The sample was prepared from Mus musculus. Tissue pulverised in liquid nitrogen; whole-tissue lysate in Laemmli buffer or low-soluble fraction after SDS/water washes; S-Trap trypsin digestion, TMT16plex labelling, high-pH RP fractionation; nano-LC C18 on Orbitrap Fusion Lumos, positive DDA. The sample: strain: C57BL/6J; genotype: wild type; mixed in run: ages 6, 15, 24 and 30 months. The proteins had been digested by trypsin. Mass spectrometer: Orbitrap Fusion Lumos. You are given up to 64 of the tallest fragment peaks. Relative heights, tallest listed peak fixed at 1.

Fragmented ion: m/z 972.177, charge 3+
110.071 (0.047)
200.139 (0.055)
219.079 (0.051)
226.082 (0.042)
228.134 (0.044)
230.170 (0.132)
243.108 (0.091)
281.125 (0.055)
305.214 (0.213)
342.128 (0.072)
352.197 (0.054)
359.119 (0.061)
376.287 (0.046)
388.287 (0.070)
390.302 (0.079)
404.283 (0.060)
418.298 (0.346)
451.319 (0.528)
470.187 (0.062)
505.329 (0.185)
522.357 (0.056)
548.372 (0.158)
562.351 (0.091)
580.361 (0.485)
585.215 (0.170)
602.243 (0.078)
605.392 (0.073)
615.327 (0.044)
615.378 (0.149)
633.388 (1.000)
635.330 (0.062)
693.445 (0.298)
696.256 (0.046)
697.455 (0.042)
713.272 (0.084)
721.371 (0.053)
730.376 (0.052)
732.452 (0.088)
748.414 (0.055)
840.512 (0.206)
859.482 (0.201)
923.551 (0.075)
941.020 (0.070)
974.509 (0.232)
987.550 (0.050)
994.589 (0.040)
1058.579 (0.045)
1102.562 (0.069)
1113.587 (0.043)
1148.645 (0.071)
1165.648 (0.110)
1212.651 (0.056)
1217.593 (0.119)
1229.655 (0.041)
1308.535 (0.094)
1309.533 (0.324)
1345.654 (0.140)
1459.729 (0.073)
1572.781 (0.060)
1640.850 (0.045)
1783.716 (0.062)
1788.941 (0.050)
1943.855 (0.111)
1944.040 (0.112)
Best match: [TMTpro]-LSQPEDQDQINIGNAM[Oxidation]FIEK[TMTpro]
P(correct): 99%
Mods: a TMTpro tag on the N-terminus, oxidation on M16 and a TMTpro tag on K20 | Chemical formula: C114[13C]14H206N28[15N]4O42S | Monoisotopic mass: 2913.5039 Da | Matched intensity: 71% | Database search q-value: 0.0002 | Precursor neutral mass: 2913.509 Da | Residues whose order the peaks leave open: P4-E5, I10-N11, G13-N14
Peak annotations: 200.139 int(IN-CO); 219.079 int(AM[Oxidation]); 228.134 int(IN); 243.108 int(GNA); 305.214 intact tag; 342.128 int(PED); 359.119 int(DQD); 390.302 a1; 418.298 b1; 451.319 y1; 470.187 int(QPED); 505.329 b2; 562.351 y2-H2O; 580.361 y2; 585.215 int(PEDQD); 605.392 a3; 615.327 y8^2; 615.378 b3-H2O; 633.388 b3; 693.445 y3; 713.272 int(PEDQDQ); 840.512 y4; 859.482 b5; 923.551 y5-CH4SO; 974.509 b6; 987.550 y5; 994.589 y6-CH4SO; 1058.579 y6; 1102.562 b7; 1165.648 y8-CH4SO; 1217.593 b8; 1229.655 y8; 1345.654 b9; 1572.781 b11